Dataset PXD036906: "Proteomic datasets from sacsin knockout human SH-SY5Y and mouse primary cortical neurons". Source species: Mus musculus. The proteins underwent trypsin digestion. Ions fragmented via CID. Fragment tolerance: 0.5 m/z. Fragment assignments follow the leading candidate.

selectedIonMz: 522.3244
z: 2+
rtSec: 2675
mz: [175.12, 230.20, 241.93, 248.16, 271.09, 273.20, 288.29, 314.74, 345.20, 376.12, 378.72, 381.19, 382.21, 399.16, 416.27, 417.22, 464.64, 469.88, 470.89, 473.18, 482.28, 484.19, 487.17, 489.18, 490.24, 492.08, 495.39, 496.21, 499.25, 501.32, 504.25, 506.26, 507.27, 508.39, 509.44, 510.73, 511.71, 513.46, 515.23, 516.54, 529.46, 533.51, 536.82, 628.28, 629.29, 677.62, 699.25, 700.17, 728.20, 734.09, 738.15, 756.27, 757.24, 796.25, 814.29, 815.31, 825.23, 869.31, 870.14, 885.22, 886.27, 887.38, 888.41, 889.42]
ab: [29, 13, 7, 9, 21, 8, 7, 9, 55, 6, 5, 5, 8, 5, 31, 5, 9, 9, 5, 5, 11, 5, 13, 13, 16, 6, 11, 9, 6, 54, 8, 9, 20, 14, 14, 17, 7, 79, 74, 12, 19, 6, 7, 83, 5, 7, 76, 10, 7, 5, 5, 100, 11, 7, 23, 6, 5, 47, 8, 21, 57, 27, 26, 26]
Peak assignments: {"y1 +R": 175.12, "y2 +L": 288.29, "y4 +LQ": 529.46, "y5²⁺ +V": 314.74, "y6 +A": 699.25, "b1 +(tmt)-D": 345.20, "b3 +AV": 515.23, "b5 +LQ": 756.27, "b6 +L": 869.31, "y2-NH3": 271.09, "a3": 487.17, "y3 or b2": 416.27, "y5 or b4": 628.28, "p-H2O²⁺": 513.46, "y6 iso1": 700.17, "b5 iso1": 757.24, "b6 iso1": 870.14}
Interpretation: (tmt)-DAVLQLR (very high, 99%)
Chemical formula: C43[13C]4H83N12[15N]O13
Protein match: Mitochondrial nicotinamide adenine dinucleotide transporter SLC25A51 (Slc25a51, Q5HZI9)
Position in protein: 67-73
Neutral mass: 1042.634 Da